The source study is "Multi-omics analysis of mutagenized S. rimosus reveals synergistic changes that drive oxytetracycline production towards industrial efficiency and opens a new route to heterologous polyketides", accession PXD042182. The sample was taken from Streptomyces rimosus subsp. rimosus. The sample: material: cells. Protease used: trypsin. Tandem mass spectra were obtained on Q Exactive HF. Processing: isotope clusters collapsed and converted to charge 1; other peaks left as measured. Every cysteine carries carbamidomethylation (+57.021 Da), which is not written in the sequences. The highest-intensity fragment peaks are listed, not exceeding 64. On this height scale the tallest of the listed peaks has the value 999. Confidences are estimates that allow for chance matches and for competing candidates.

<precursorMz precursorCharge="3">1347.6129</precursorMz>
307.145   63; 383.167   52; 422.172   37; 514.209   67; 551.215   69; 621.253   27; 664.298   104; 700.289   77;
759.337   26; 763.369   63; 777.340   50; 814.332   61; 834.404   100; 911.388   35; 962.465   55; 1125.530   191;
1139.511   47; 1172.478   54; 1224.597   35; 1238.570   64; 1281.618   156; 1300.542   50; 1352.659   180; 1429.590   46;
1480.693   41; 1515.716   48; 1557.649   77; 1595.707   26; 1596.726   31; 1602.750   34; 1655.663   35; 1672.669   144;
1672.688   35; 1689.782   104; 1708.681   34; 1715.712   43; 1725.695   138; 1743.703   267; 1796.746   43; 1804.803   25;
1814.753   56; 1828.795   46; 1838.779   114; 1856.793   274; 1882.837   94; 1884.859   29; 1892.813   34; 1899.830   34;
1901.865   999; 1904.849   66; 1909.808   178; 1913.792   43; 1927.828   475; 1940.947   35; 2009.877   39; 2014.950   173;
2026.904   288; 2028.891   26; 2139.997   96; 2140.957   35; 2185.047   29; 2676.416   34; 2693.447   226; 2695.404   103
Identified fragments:
307.145	y2 +CK
422.172	y3 +D
551.215	y4 +E
664.298	y5 +I
763.369	y6 +V
834.404	y7 +A
962.465	y8 +Q
1125.530	y9 +Y
1224.597	y10 +V
1281.618	y11 +G
1352.659	y12 +A
1515.716	y13 +Y
1602.750	y14 +S
1689.782	y15 +S
1804.803	y16 +D
1901.865	y17 +P
2014.950	y18 +I
2185.047	y20 +AV
383.167	b4
514.209	b5 +M
700.289	b6 +W
814.332	b7 +N
1172.478	b10 +KDD
1300.542	b11 +Q
1429.590	b12 +E
1557.649	b13 +Q
1672.669	b14 +D
1743.703	b15 +A
1856.793	b16 +L
1927.828	b17 +A
2026.904	b18 +V
2139.997	b19 +I
1725.695	b15-H2O
1838.779	b16-H2O
1909.808	b17-H2O
2009.877	b18-NH3
1595.707	b29-NH3++
1715.712	a15
1828.795	a16
1899.830	a17
621.253	internal PDSSYA
Match: TSGHMWNKDDQEQDALAVIPDSSYAGVYQAVIEDCK 0.99
Monoisotopic mass: 4039.8204 Da
Precursor mass error: -0.9 ppm
Explained intensity: 81%
Bonds covered: 29 of 35
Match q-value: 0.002
Protein: Isocitrate dehydrogenase [NADP] (icd2, A0ABY3ZAJ5)
Position in protein: 357-392
Precursor neutral mass: 4039.817 Da
Stretches of unproven order: T1-H4, K8-D10, C35-K36